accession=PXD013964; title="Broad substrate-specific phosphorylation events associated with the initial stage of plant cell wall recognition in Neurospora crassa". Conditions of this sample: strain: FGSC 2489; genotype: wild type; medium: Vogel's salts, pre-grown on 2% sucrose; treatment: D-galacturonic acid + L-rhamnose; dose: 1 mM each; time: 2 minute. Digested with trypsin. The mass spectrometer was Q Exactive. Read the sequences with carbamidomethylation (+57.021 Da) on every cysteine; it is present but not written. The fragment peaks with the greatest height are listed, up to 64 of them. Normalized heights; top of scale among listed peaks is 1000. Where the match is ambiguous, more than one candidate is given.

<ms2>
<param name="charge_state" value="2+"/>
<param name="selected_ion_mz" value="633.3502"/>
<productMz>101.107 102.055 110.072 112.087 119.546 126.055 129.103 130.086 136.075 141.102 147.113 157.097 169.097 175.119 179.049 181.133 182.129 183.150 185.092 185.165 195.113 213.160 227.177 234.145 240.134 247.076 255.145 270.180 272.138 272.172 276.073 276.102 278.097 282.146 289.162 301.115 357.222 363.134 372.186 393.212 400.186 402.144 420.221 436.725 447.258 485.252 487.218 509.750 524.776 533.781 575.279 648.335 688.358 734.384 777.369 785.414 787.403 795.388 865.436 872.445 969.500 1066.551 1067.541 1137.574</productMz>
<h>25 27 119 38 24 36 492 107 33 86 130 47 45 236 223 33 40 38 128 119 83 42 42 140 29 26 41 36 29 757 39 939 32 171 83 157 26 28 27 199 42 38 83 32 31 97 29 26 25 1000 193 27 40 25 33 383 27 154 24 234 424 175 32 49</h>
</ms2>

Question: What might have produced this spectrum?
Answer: KAPPSPISSEPR
Assignment confidence: 0.90

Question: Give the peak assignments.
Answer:
ion	m/z
a(1)	101.107
imm(E)	102.055
imm(R-NH3)	112.087
int AP-CO	141.102
int PS-CO	157.097
int AP	169.097
y(1)	175.119
b(2)-H2O	182.129
int PS	185.092
int PP	195.113
y(2)-NH3	255.145
y(2)	272.172
int PPS	282.146
y(7)(2+)	393.212
y(8)(2+)	436.725
y(9)(2+)	485.252
y(10)-H2O(2+)	524.776
y(10)(2+)	533.781
y(5)	575.279
y(6)	688.358
y(7)	785.414
y(8)	872.445
y(9)	969.500
y(10)	1066.551
y(11)	1137.574

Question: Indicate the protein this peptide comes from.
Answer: Thiosulfate sulfurtransferase (NCU06017, Q7S3W5), residues 43 to 54.

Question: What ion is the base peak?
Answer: m/z 533.781, ion y(10)(2+), the last 10 residues (PPSPISSEPR), charge 2+.